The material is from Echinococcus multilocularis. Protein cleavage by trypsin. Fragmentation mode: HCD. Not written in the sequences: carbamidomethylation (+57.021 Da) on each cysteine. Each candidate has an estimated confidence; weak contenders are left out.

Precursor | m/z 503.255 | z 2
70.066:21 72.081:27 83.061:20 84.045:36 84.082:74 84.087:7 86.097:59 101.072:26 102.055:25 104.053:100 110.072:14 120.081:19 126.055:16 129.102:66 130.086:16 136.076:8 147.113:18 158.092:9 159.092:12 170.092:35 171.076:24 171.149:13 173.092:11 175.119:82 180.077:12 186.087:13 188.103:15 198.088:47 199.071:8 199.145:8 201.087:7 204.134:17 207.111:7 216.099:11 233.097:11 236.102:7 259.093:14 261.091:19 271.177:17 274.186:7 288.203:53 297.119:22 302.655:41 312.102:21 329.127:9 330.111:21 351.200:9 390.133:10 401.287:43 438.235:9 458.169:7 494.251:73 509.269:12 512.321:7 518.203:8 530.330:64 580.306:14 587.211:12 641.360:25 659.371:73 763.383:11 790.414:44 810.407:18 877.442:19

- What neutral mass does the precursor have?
  From (m/z − 1.00728) × 2 we get 1004.495 Da.

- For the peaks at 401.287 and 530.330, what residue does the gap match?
  A difference of 129.043 is observed; it matches glutamate (E), residue mass 129.043.

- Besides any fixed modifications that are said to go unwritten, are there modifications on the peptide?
  No, none.

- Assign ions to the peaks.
  175.119 [y1+]; 288.203 [y2+]; 401.287 [y3+]; 530.330 [y4+]; 659.371 [y5+]; 790.414 [y6+]; 877.442 [y7+]; 216.099 [b2+]; 158.092 [y1-NH3+]; 271.177 [y2-NH3+]; 512.321 [y4-H2O+]; 641.360 [y5-H2O+]; 198.088 [b2-H2O+]; 199.071 [b2-NH3+]; 329.127 [b3-H2O+]; 330.111 [b3-NH3+]; 458.169 [b4-H2O+]; 587.211 [b5-H2O+]; 101.072 [a1+]; 188.103 [a2+]; 494.251 [precursor-H2O++]; 233.097 [internal ME-CO]; 259.093 [internal EE]; 261.091 [internal ME]; 390.133 [internal MEE]; 84.045 [E-H2O immonium]; 86.097 [L/I immonium]; 102.055 [E immonium]; 104.053 [M immonium]

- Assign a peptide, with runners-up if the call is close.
  QSMEEIIR, 0.99